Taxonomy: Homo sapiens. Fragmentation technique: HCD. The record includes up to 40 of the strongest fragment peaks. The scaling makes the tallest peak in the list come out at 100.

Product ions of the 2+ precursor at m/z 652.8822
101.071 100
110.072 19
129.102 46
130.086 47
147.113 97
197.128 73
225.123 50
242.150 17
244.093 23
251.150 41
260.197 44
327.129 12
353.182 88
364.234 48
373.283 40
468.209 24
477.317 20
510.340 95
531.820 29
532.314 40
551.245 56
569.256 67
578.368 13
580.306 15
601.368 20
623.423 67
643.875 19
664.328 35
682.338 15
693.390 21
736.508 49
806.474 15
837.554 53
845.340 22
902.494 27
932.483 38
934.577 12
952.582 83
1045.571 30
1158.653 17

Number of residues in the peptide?
Peptide length = 11 residues.

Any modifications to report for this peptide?
Yes, it has cyclisation to pyroglutamate on the N-terminus.

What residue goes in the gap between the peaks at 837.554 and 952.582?
The gap amounts to 115.028; the matching residue is aspartate (D) at residue mass 115.027.

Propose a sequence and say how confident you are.
(-17.03)-QLQDTLIHLIK
Est. probability: 99%

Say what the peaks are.
147.113 [y1]; 260.197 [y2]; 373.283 [y3]; 510.340 [y4]; 623.423 [y5]; 736.508 [y6]; 837.554 [y7]; 952.582 [y8]; 225.123 [b2]; 353.182 [b3]; 468.209 [b4]; 569.256 [b5]; 682.338 [b6]; 932.483 [b8]; 1045.571 [b9]; 1158.653 [b10]; 129.102 [y1-H2O]; 130.086 [y1-NH3]; 934.577 [y8-H2O]; 531.820 [y9-H2O++]; 532.314 [y9-NH3++]; 551.245 [b5-H2O]; 664.328 [b6-H2O]; 197.128 [a2]; 643.875 [prec-H2O++]; 242.150 [internal LQ]; 244.093 [internal QD]; 251.150 [internal IH]; 364.234 [internal LIH]; 477.317 [internal LIHL]; 101.071 [imm. Q]; 110.072 [imm. H]

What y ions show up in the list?
y1, y2, y3, y4, y5, y6, y7 and y8.

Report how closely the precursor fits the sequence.
The expected m/z is 652.8823, making the error -0.1 ppm.